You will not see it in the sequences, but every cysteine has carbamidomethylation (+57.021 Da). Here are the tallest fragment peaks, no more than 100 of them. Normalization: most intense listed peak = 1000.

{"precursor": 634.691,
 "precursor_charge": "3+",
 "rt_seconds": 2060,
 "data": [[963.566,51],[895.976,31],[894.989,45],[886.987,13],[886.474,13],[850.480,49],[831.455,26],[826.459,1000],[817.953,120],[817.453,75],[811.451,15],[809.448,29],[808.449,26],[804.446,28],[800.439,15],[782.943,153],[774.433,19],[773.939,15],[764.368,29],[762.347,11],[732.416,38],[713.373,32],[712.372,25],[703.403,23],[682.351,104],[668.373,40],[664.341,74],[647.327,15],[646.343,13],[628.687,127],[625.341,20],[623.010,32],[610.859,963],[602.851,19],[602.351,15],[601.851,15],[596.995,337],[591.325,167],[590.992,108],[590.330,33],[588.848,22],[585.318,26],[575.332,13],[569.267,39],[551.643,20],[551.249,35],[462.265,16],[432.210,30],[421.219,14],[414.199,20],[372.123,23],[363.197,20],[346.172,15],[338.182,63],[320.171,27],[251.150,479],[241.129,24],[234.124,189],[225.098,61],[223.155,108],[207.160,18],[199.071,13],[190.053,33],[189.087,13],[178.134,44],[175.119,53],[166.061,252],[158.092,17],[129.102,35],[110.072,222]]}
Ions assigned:
| m/z | ion |
|---|---|
| 175.119 | y1+ |
| 363.197 | y3+ |
| 462.265 | y4+ |
| 590.330 | y5+ |
| 703.403 | y6+ |
| 850.480 | y7+ |
| 963.566 | y8+ |
| 610.859 | y10++ |
| 668.373 | y11++ |
| 732.416 | y12++ |
| 782.943 | y13++ |
| 826.459 | y14++ |
| 894.989 | y15++ |
| 596.995 | y15+++ |
| 251.150 | b2+ |
| 338.182 | b3+ |
| 682.351 | b6+ |
| 158.092 | y1-NH3+ |
| 346.172 | y3-NH3+ |
| 601.851 | y10-H2O++ |
| 602.351 | y10-NH3++ |
| 773.939 | y13-H2O++ |
| 774.433 | y13-NH3++ |
| 817.453 | y14-H2O++ |
| 817.953 | y14-NH3++ |
| 886.474 | y15-NH3++ |
| 320.171 | b3-H2O+ |
| 421.219 | b4-H2O+ |
| 664.341 | b6-H2O+ |
| 591.325 | b10-H2O++ |
| 223.155 | a2+ |
| 628.687 | precursor-H2O+++ |
| 189.087 | internal ST |
| 225.098 | internal HS |
| 432.210 | internal STKD |
| 110.072 | H immonium |
| 602.851 | y10-NH3++ isotope |
First choice: IHSTKDTRIFLQVTSR (almost certain)
PTMs: none
Formula: C83H140N26O25
Bond coverage: 13 of 15
Protein match: Tubulin-specific chaperone C (TBCC, Q15814)
Location: 263-278
Taxon: Homo sapiens
Residues whose order the peaks leave open: T7-R8, T14-S15

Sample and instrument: This sample is of Homo sapiens origin. Digest: trypsin. MS2 fragmentation method: HCD.